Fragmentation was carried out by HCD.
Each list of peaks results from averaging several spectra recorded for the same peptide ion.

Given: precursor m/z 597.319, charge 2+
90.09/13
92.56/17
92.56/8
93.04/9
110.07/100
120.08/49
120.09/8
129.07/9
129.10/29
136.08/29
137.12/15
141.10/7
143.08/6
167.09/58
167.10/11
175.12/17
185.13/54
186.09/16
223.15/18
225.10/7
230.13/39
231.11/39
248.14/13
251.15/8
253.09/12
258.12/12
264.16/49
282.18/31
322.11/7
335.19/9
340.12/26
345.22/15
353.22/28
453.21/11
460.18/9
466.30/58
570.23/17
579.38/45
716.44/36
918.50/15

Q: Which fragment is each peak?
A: [(185.13, "y1 +R[+10.0083]"), (282.18, "y2 +P"), (353.22, "y3 +A"), (466.30, "y4 +I"), (579.38, "y5 +I"), (716.44, "y6 +H"), (918.50, "y8 +SD"), (258.12, "b2-H2O"), (460.18, "b4-H2O"), (248.14, "a2"), (223.15, "int. HI-CO"), (225.10, "int. DH-CO"), (251.15, "int. HI"), (253.09, "int. DH"), (322.11, "int. SDH-H2O"), (340.12, "int. SDH"), (453.21, "int. SDHI"), (110.07, "imm. H"), (120.08, "imm. F")]

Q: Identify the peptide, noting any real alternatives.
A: QFSDHIIAPR[+10.0083] (99%)